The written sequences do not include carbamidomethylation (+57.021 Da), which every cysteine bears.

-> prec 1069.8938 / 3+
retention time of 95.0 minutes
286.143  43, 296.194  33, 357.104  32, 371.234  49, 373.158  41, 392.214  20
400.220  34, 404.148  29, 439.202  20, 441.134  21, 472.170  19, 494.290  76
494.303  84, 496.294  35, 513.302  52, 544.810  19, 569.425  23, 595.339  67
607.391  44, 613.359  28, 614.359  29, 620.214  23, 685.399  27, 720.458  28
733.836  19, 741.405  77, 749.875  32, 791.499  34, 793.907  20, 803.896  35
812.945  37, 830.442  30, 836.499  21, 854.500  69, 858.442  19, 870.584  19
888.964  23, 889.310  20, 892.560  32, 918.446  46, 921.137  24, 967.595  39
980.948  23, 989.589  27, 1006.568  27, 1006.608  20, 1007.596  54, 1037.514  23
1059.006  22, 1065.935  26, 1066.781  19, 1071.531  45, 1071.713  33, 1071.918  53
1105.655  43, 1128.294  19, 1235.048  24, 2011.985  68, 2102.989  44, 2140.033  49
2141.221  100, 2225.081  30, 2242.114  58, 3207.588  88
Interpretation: VADILTQLLQTDDSAEFNQVNTALISIFK
Certainty: good
Alternatives: none
Chemical formula: C143H231N35O48; Theoretical neutral mass: 3206.6711 Da; Explained intensity: 33%; Bonds covered: 13 of 28; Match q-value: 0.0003
Annotation: 494.303: y4, 607.391: y5, 720.458: y6, 791.499: y7, 892.560: y8, 1006.608: y9, 1105.655: y10, 2011.985: y18, 286.143: b3, 613.359: b6, 741.405: b7, 854.500: b8, 967.595: b9, 2102.989: b19, 595.339: b6-H2O, 836.499: b8-H2O, 400.220: int. NTAL

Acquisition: The sample: extract: PBS wash with protease inhibitors. Cleavage enzyme: trypsin. Which instrument? timsTOF Pro.